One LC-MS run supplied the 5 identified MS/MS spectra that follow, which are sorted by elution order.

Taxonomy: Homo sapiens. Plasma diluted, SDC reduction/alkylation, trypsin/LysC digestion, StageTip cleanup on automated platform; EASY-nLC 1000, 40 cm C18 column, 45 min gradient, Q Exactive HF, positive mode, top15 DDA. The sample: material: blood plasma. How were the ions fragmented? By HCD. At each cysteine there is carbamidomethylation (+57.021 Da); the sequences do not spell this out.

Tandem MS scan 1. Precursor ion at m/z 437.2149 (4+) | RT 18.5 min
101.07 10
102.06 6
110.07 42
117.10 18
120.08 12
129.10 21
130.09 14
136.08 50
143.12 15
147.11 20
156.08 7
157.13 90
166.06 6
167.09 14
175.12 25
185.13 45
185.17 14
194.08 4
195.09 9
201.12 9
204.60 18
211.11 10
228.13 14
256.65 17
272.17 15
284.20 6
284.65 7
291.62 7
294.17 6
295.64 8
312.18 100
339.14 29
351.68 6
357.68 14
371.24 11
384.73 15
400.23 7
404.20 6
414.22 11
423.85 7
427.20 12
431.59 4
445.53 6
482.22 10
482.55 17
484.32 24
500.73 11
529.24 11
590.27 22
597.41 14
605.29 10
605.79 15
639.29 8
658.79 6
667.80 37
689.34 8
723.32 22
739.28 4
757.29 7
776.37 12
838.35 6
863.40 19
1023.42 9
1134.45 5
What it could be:
* ALVQGGYGHSSVYDHR (very high, 99%)
Formula: C76H112N24O24 | Precursor error: +1.4 ppm | Share of listed intensity explained: 57% | Order not fixed by the main ion series: A1-L2, G6-Y7
Matched peaks:
  101.07 Imm-Q
  110.07 Imm-H
  136.08 Imm-Y
  157.13 a2
  167.09 GH-CO internal
  175.12 y1
  185.13 b2
  195.09 GH internal
  228.13 VQ internal
  284.20 b3
  294.17 y2-H2O
  295.64 y4++
  312.18 y2
  427.20 y3
  445.53 y12+++
  500.73 y8++
  529.24 y9++
  590.27 y4
  639.29 y11++
  658.79 y12-H2O++
  667.80 y12++
  689.34 y5
  723.32 y13-NH3++
  776.37 y6
  863.40 y7

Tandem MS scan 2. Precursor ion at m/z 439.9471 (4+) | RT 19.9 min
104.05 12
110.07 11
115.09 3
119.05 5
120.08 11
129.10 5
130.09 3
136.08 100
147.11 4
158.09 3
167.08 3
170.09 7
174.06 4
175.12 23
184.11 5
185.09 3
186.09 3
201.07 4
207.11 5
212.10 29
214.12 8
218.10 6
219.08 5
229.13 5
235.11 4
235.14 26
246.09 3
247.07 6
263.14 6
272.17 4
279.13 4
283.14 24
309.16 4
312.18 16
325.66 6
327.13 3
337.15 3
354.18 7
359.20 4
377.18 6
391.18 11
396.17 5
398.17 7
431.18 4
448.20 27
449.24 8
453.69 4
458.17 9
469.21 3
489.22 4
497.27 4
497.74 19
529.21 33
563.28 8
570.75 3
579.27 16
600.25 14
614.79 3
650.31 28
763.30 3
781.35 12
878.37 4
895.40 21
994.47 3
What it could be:
* MDPNAAYVNMSNHHR (very high, 99%)
Formula: C72H109N25O23S2 | Precursor error: +1.3 ppm | Share of listed intensity explained: 85% | Order not fixed by the main ion series: M1-D2, P3-N4
Matched peaks:
  104.05 Imm-M
  110.07 Imm-H
  136.08 Imm-Y
  158.09 y1-NH3
  175.12 y1
  184.11 PN-CO internal
  186.09 NA internal
  207.11 AY-CO internal
  212.10 PN internal
  214.12 VN internal
  218.10 NM-CO internal
  219.08 a2
  235.11 AY internal
  235.14 YV-CO internal
  246.09 NM internal
  247.07 b2
  263.14 YV internal
  283.14 PNA internal
  312.18 y2
  325.66 y5++
  327.13 DPN internal
  354.18 PNAA internal
  377.18 YVN internal
  391.18 y6++
  398.17 DPNA internal
  448.20 y7++
  449.24 y3
  458.17 b4
  489.22 y8-NH3++
  497.74 y8++
  529.21 b5
  563.28 y4
  570.75 y9-NH3++
  579.27 y9++
  600.25 b6
  614.79 y10++
  650.31 y5
  763.30 b7
  781.35 y6
  878.37 y7-NH3
  895.40 y7
  994.47 y8

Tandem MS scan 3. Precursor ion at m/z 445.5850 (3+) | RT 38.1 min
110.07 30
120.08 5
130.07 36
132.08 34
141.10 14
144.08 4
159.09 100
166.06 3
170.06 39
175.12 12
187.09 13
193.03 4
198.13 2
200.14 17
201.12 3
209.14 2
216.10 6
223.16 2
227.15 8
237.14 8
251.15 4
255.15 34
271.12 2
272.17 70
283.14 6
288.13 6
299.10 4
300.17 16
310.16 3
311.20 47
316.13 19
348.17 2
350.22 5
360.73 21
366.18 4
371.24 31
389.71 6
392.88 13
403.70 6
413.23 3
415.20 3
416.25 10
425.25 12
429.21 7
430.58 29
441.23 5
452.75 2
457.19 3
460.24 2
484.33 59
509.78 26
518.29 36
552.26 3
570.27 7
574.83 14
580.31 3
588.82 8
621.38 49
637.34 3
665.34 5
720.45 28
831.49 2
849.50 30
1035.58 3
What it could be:
* WLWEVHLVPR (very high, 99%)
Formula: C66H95N17O13 | Precursor error: +2.7 ppm | Share of listed intensity explained: 70% | Order not fixed by the main ion series: none
Matched peaks:
  110.07 Imm-H
  159.09 Imm-W
  175.12 y1
  209.14 VH-CO internal
  223.16 HL-CO internal
  237.14 VH internal
  251.15 HL internal
  255.15 y2-NH3
  272.17 y2
  288.13 WE-CO internal
  300.17 b2
  311.20 y5++
  316.13 WE internal
  348.17 EVH-H2O internal
  350.22 VHL internal
  360.73 y6++
  366.18 EVH internal
  371.24 y3
  415.20 WEV internal
  416.25 y7-H2O++
  425.25 y7++
  429.21 LWE internal
  484.33 y4
  509.78 y8-NH3++
  518.29 y8++
  552.26 WEVH internal
  574.83 y9++
  621.38 y5
  720.45 y6
  831.49 y7-H2O
  849.50 y7
  1035.58 y8

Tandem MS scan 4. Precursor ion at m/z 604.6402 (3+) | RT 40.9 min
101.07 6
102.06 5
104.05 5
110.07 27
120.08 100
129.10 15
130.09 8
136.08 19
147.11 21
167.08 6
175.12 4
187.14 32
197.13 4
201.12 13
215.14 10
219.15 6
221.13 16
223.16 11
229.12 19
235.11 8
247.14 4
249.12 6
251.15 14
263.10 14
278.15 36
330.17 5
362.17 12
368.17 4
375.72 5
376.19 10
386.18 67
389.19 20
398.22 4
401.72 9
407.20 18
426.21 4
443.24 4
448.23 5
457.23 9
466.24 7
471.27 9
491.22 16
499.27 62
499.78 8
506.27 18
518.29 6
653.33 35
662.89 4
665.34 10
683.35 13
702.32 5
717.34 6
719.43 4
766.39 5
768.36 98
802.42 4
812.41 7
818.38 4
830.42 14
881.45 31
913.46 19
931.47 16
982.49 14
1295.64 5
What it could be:
* TFHIPSFTIDFVEMK (very high, 99%)
Formula: C86H126N18O23S | Precursor error: +1.3 ppm | Share of listed intensity explained: 90% | Order not fixed by the main ion series: T1-F2, P5-S6
Matched peaks:
  102.06 Imm-E
  104.05 Imm-M
  110.07 Imm-H
  120.08 Imm-F
  129.10 y1-H2O
  130.09 y1-NH3
  147.11 y1
  187.14 TI-CO internal
  197.13 TI-H2O internal
  201.12 ID-CO internal
  215.14 TI internal
  219.15 FV-CO internal
  221.13 a2
  223.16 HI-CO internal
  229.12 ID internal
  235.11 SF internal
  247.14 FV internal
  249.12 b2
  251.15 HI internal
  263.10 DF internal
  278.15 y2
  330.17 TID internal
  362.17 DFV internal
  368.17 b3-H2O
  376.19 IDF internal
  386.18 b3
  389.19 y3-H2O
  398.22 FHI internal
  407.20 y3
  457.23 b8-H2O++
  466.24 b8++
  471.27 a4
  491.22 DFVE internal
  499.27 b4
  506.27 y4
  653.33 y5
  665.34 b6-H2O
  683.35 b6
  768.36 y6
  802.42 a7
  812.41 b7-H2O
  830.42 b7
  881.45 y7
  913.46 b8-H2O
  931.47 b8
  982.49 y8
  1295.64 y11-H2O

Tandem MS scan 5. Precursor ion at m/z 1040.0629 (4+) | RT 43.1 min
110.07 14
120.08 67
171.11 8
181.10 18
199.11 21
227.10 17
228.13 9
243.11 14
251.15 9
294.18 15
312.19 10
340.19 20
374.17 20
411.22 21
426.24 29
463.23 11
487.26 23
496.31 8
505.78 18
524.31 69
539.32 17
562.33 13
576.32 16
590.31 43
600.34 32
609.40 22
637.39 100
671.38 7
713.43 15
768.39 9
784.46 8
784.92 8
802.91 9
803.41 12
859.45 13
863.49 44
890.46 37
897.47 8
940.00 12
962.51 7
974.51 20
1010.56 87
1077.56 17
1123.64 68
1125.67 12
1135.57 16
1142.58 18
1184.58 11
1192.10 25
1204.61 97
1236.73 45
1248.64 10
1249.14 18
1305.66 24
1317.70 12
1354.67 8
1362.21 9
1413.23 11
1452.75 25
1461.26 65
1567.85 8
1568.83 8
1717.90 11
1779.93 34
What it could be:
* LPEIAIPEFIIPTLNLNDFQVPDLHIPEFQLPHISH (very high, 98%)
Formula: C197H298N46O53 | Precursor error: +4.5 ppm | Share of listed intensity explained: 84% | Order not fixed by the main ion series: L1-E3, I4-A5, P7-E8, P12-T13, N17-D18, F19-Q20, P22-D23, L24-H25, P27-L31, P32-I34, S35-H36
Matched peaks:
  110.07 Imm-H
  120.08 Imm-F
  171.11 PT-CO internal
  181.10 PT-H2O internal
  199.11 PT internal
  227.10 PE internal
  228.13 LN internal
  243.11 y2
  251.15 LH internal
  312.19 a3
  340.19 b3
  374.17 PEF internal
  411.22 PEIA internal
  426.24 PTLN internal
  463.23 PDLH internal
  487.26 IPEF internal
  496.31 a5
  524.31 b5
  539.32 PTLNL internal
  576.32 PDLHI internal
  590.31 y5
  600.34 PEFII internal
  609.40 a6
  637.39 b6
  863.49 b8
  890.46 y15++
  940.00 y16++
  974.51 y25+++
  1010.56 b9
  1077.56 y18++
  1123.64 b10
  1192.10 y20++
  1204.61 y10
  1236.73 b11
  1248.64 y21++
  1249.14 y21++ iso1
  1305.66 y22++
  1317.70 y11
  1362.21 y23++
  1452.75 y25-NH3++
  1461.26 y25++
  1567.85 y13
  1779.93 y15